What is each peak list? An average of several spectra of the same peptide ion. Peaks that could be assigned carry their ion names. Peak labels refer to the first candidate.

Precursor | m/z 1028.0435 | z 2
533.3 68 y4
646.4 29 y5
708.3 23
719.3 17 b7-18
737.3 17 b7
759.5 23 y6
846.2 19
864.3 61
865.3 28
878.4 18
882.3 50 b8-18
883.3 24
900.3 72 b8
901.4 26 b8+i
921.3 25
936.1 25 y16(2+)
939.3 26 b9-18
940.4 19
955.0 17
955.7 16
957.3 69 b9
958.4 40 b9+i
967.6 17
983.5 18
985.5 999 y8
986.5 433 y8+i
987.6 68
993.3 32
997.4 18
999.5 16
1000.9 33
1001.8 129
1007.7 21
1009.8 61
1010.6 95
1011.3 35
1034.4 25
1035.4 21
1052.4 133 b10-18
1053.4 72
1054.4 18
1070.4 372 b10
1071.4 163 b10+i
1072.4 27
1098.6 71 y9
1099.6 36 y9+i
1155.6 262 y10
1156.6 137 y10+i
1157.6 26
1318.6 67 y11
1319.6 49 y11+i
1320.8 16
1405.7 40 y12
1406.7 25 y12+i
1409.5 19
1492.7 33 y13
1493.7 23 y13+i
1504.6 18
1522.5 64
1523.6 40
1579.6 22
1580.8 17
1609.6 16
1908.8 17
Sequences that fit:
* ALQYSSSYGIPELLSWLK (very high, 99%)
Formula: C97H147N21O28; Source protein: Kynurenine/alpha-aminoadipate aminotransferase, mitochondrial (Aadat, Q64602); Residues: 71-88; Species: Rattus norvegicus; Order not shown by the fragments: A1-L2, Q3-S5, P11-E12, S15-K18

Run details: In terms of species, the sample is from Rattus norvegicus. The data were collected using CID fragmentation. Fragment m/z values are accurate only to about 0.5.